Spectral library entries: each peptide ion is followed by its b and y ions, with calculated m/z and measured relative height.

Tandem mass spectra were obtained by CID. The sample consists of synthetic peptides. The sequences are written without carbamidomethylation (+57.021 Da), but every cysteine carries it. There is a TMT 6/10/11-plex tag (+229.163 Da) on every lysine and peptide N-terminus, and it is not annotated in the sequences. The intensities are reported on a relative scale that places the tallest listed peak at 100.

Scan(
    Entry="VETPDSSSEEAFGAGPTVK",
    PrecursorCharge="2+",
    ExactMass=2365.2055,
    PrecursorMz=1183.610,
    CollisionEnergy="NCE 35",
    peaks=[(329.239, 1, "b1"), (376.276, 27, "y1"), (458.281, 37, "b2"), (475.344, 12, "y2"), (559.329, 38, "b3"), (576.392, 3, "y3"), (603.340, 1, "y10^2"), (656.382, 2, "b4"), (667.861, 1, "y11^2"), (673.445, 35, "y4"), (730.466, 70, "y5"), (754.893, 2, "y13^2"), (771.409, 100, "b5"), (801.503, 22, "y6"), (858.441, 79, "b6"), (904.449, 3, "y16^2"), (945.473, 13, "b7"), (954.973, 1, "y17^2"), (1005.593, 47, "y8"), (1019.494, 1, "y18^2"), (1032.505, 10, "b8"), (1076.630, 44, "y9"), (1161.547, 31, "b9"), (1205.673, 18, "y10"), (1290.590, 43, "b10"), (1334.715, 10, "y11"), (1361.627, 41, "b11"), (1421.747, 14, "y12"), (1508.779, 46, "y13"), (1565.717, 20, "b13"), (1595.811, 73, "y14"), (1636.754, 39, "b14"), (1693.775, 22, "b15"), (1710.838, 4, "y15"), (1790.828, 4, "b16"), (1807.891, 36, "y16"), (1891.876, 5, "b17"), (1908.939, 13, "y17"), (1990.944, 14, "b18")]
)

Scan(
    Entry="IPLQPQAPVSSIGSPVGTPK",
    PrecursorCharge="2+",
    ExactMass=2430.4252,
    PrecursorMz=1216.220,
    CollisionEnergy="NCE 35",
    peaks=[(343.254, 4, "b1"), (376.276, 6, "y1"), (440.307, 1, "b2"), (473.328, 45, "y2"), (553.391, 10, "b3"), (574.376, 4, "y3"), (586.348, 3, "y10^2"), (629.864, 1, "y11^2"), (631.398, 24, "y4"), (681.450, 47, "b4"), (727.924, 2, "y13^2"), (730.466, 3, "y5"), (763.443, 3, "y14^2"), (778.502, 2, "b5"), (827.519, 46, "y6"), (875.999, 34, "y16^2"), (906.561, 13, "b6"), (914.551, 9, "y7"), (940.028, 4, "y17^2"), (971.572, 29, "y8"), (977.598, 35, "b7"), (1045.096, 90, "y19^2"), (1084.656, 10, "y9"), (1171.688, 17, "y10"), (1173.719, 14, "b9"), (1258.720, 15, "y11"), (1260.751, 7, "b10"), (1347.783, 6, "b11"), (1454.842, 64, "y13"), (1460.867, 15, "b12"), (1517.889, 4, "b13"), (1525.879, 14, "y14"), (1604.921, 22, "b14"), (1653.937, 2, "y15"), (1750.990, 100, "y16"), (1801.042, 15, "b16"), (1858.064, 5, "b17"), (1879.049, 2, "y17"), (1959.111, 23, "b18")]
)

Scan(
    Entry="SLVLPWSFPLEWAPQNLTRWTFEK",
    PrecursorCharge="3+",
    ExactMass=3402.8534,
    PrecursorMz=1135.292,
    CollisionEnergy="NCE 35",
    peaks=[(376.276, 4, "y1"), (377.221, 1, "y4^2"), (430.286, 6, "b2"), (505.318, 2, "y2"), (529.355, 14, "b3"), (642.439, 23, "b4"), (652.387, 2, "y3"), (655.377, 2, "y8^2"), (712.398, 1, "y9^2"), (739.492, 2, "b5"), (776.428, 2, "y10^2"), (824.954, 3, "y11^2"), (860.473, 2, "y12^2"), (925.571, 4, "b6"), (939.514, 4, "y5"), (953.512, 6, "y13^2"), (1012.603, 5, "b7"), (1018.034, 2, "y14^2"), (1074.576, 6, "y15^2"), (1095.615, 3, "y6"), (1123.102, 7, "y16^2"), (1159.671, 2, "b8"), (1196.662, 6, "y7"), (1240.152, 8, "y18^2"), (1309.747, 1, "y8"), (1326.220, 3, "b20^2"), (1333.192, 6, "y19^2"), (1369.808, 1, "b10"), (1376.744, 2, "b21^2"), (1381.718, 100, "y20^2"), (1438.260, 26, "y21^2"), (1487.794, 9, "y22^2"), (1498.851, 3, "b11"), (1514.800, 4, "b23^2"), (1544.337, 4, "y23^2"), (1551.848, 2, "y10"), (1648.901, 7, "y11"), (1719.938, 3, "y12"), (1755.967, 1, "b13"), (1906.017, 2, "y13"), (1981.078, 1, "b15")]
)

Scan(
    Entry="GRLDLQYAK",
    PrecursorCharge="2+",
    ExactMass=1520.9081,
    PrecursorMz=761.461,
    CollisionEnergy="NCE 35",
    peaks=[(287.192, 2, "b1"), (376.276, 36, "y1"), (426.263, 1, "y5^2"), (443.293, 12, "b2"), (447.313, 25, "y2"), (456.777, 2, "b6^2"), (540.319, 1, "y7^2"), (556.377, 3, "b3"), (573.827, 9, "b8^2"), (610.376, 23, "y3"), (618.369, 4, "y8^2"), (671.404, 100, "b4"), (738.435, 59, "y4"), (784.488, 7, "b5"), (851.519, 99, "y5"), (912.546, 12, "b6"), (966.546, 12, "y6"), (1075.610, 15, "b7"), (1079.630, 11, "y7"), (1146.647, 29, "b8"), (1235.731, 1, "y8")]
)

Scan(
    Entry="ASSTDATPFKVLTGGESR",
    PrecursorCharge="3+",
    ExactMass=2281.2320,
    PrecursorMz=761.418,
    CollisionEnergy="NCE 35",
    peaks=[(262.151, 14, "y2"), (301.207, 4, "b1"), (388.239, 2, "b2"), (448.215, 2, "y4"), (475.271, 3, "b3"), (505.237, 8, "y5"), (576.319, 3, "b4"), (588.351, 6, "y9^2"), (606.284, 12, "y6"), (661.885, 2, "y10^2"), (691.346, 70, "b5"), (710.411, 55, "y11^2"), (719.368, 12, "y7"), (732.909, 31, "b10^2"), (782.443, 11, "b11^2"), (796.454, 100, "y13^2"), (818.437, 11, "y8"), (838.985, 21, "b12^2"), (853.967, 3, "y14^2"), (863.431, 17, "b7"), (889.509, 16, "b13^2"), (904.491, 5, "y15^2"), (918.019, 2, "b14^2"), (946.530, 8, "b15^2"), (948.007, 5, "y16^2"), (991.523, 20, "y17^2"), (1011.051, 61, "b16^2"), (1054.567, 22, "b17^2"), (1107.552, 2, "b9"), (1175.695, 2, "y9"), (1322.763, 1, "y10"), (1419.816, 5, "y11")]
)

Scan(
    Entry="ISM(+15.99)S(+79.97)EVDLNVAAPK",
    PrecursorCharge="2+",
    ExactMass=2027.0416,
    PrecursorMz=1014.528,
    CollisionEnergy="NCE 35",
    peaks=[(343.254, 7, "b1"), (376.276, 36, "y1"), (430.286, 2, "b2"), (471.303, 2, "y7^2"), (473.328, 100, "y2"), (544.366, 18, "y3"), (577.322, 3, "b3"), (578.350, 2, "y9^2"), (615.403, 16, "y4"), (714.471, 10, "y5"), (726.371, 2, "y11^2"), (744.320, 4, "b4"), (799.889, 11, "y12^2"), (828.514, 11, "y6"), (843.405, 13, "y13^2"), (873.363, 4, "b5"), (941.598, 36, "y7"), (972.431, 16, "b6"), (1056.625, 13, "y8"), (1087.458, 18, "b7"), (1155.693, 5, "y9"), (1200.542, 5, "b8"), (1284.736, 9, "y10"), (1314.585, 5, "b9"), (1413.653, 8, "b10"), (1451.734, 1, "y11"), (1484.691, 8, "b11"), (1555.728, 28, "b12"), (1685.802, 3, "y13")]
)

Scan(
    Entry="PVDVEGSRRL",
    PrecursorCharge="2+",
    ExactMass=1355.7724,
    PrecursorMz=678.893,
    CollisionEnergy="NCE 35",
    peaks=[(288.203, 4, "y2"), (408.738, 2, "y7^2"), (426.291, 5, "b2"), (444.304, 2, "y3"), (531.336, 1, "y4"), (535.296, 7, "b8^2"), (541.318, 96, "b3"), (588.358, 17, "y5"), (613.346, 100, "b9^2"), (640.387, 9, "b4"), (717.400, 1, "y6"), (769.429, 27, "b5"), (816.469, 48, "y7"), (826.451, 2, "b6"), (913.483, 3, "b7"), (931.496, 4, "y8"), (1069.584, 7, "b8")]
)

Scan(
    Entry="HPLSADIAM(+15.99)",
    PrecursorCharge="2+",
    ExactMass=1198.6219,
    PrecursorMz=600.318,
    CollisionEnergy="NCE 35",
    peaks=[(237.090, 35, "y2"), (350.174, 8, "y3"), (367.229, 23, "b1"), (425.735, 73, "b6^2"), (465.201, 8, "y4"), (482.277, 100, "b7^2"), (517.795, 98, "b8^2"), (536.238, 10, "y5"), (577.366, 22, "b3"), (623.271, 8, "y6"), (664.398, 8, "b4"), (735.435, 16, "b5"), (736.355, 7, "y7"), (833.407, 21, "y8"), (850.462, 26, "b6"), (963.546, 86, "b7"), (1034.583, 59, "b8")]
)

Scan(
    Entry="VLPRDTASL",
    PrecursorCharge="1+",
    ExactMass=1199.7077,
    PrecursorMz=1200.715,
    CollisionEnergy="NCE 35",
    peaks=[(442.323, 65, "b2"), (506.246, 3, "y5"), (539.375, 2, "b3"), (662.347, 2, "y6"), (695.477, 31, "b4"), (759.400, 68, "y7"), (810.503, 100, "b5"), (872.484, 21, "y8"), (911.551, 16, "b6"), (982.588, 19, "b7"), (1069.620, 51, "b8")]
)

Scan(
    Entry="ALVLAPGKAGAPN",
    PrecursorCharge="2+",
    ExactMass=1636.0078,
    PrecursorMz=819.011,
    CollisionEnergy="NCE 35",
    peaks=[(230.114, 2, "y2"), (301.151, 11, "y3"), (414.291, 20, "b2"), (470.774, 2, "y8^2"), (513.360, 36, "b3"), (604.910, 14, "b8^2"), (612.369, 2, "y11^2"), (626.444, 46, "b4"), (640.429, 14, "b9^2"), (668.911, 14, "y12^2"), (697.481, 69, "b5"), (704.458, 100, "b11^2"), (752.984, 6, "b12^2"), (786.467, 50, "y6"), (794.534, 2, "b6"), (843.489, 3, "y7"), (940.541, 61, "y8"), (1011.578, 22, "y9"), (1124.662, 16, "y10"), (1208.813, 2, "b8"), (1223.731, 6, "y11"), (1336.815, 3, "y12"), (1407.909, 4, "b11")]
)